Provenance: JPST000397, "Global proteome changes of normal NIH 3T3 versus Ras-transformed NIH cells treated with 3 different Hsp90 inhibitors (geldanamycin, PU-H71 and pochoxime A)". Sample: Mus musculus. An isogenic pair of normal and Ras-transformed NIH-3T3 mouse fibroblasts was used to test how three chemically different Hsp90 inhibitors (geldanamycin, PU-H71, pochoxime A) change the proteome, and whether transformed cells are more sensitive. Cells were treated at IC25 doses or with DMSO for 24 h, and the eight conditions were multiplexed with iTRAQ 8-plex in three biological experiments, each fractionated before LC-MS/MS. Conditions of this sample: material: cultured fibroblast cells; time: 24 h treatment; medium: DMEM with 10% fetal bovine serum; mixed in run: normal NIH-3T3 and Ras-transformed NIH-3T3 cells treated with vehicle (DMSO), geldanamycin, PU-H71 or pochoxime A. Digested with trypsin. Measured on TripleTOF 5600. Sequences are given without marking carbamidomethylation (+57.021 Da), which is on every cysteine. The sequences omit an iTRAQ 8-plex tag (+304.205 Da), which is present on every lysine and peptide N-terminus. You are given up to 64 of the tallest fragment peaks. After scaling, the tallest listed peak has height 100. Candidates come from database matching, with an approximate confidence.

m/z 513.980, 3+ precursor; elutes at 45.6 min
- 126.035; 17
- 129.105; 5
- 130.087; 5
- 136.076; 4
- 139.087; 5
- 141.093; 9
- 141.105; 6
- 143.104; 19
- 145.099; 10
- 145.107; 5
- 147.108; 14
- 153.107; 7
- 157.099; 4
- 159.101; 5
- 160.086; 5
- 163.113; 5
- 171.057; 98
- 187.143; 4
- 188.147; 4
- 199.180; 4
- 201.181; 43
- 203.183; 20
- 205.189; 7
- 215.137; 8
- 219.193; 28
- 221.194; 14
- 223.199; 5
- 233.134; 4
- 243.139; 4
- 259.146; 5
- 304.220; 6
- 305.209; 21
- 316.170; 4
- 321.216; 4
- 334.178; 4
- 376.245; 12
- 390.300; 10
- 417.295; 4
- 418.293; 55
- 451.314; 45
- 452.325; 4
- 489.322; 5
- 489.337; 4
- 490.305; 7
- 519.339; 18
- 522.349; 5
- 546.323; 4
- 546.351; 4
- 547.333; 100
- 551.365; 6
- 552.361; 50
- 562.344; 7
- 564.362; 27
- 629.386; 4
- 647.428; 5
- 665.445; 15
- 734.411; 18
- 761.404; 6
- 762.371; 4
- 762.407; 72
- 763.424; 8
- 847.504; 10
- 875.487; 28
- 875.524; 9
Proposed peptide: LEGDRLTK, 95%
Theoretical neutral mass: 1538.9242 Da; Matched intensity: 36%; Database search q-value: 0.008; Protein: Complement C3 (C3, Q2UVX4); Location: 1201-1208; Observed mass: 1538.918 Da; Residues the ladder does not order: G3-R5
Labelled peaks: b2 547.333; b1 418.293; y2 552.361; y1 451.314; b5 875.487; intact tag 305.209; a2 519.339; y3 665.445; a1 390.300; y3-H2O 647.428